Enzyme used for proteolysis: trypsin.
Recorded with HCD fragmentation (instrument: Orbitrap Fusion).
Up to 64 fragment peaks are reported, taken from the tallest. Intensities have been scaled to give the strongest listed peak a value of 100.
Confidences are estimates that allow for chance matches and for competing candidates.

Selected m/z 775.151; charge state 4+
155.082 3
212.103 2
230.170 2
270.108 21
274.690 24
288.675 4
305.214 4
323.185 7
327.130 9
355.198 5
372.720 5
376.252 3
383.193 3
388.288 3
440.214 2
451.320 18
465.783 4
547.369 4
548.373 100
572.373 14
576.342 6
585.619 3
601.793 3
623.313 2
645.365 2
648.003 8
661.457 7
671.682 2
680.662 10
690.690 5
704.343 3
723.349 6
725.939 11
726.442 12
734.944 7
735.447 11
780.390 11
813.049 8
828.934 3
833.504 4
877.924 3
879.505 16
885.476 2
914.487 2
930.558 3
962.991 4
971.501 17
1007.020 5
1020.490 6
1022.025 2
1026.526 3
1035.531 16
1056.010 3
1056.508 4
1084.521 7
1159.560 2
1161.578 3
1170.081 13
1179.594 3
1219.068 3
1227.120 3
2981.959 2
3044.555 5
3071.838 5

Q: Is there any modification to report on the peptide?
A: Yes, it is modified: a TMTpro tag on the N-terminus, phosphorylation on S3 and a TMTpro tag on K24.

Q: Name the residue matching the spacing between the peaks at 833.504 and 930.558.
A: The spacing of 97.054 matches proline (P), whose residue mass is 97.053.

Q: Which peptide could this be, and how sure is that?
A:
- (+304.21)-RDS(+79.97)VGGEGDREVLLGDAGPGDLPK(+304.21) (confidence 99%)

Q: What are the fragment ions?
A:
451.320	y1
548.373	y2
274.690	y2^2+
661.457	y3
833.504	y5
930.558	y6
465.783	y6^2+
576.342	b2
288.675	b2^2+
877.924	b13^2+
585.619	b13^3+
623.313	b14^3+
1020.490	b16^2+
680.662	b16^3+
1056.010	b17^2+
704.343	b17^3+
1084.521	b18^2+
723.349	b18^3+
1219.068	b21^2+
813.049	b21^3+
645.365	b3-H3PO4
323.185	b3-H3PO4^2+
372.720	b4-H3PO4^2+
1159.560	b9-H3PO4
828.934	b13-H3PO4^2+
885.476	b14-H3PO4^2+
971.501	b16-H3PO4^2+
1007.020	b17-H3PO4^2+
1035.531	b18-H3PO4^2+
1170.081	b21-H3PO4^2+
155.082	internal GP
212.103	internal GPG
270.108	internal PGD
327.130	internal GPGD
383.193	internal PGDL
305.214	whole tag
1056.508	b17^2+ iso1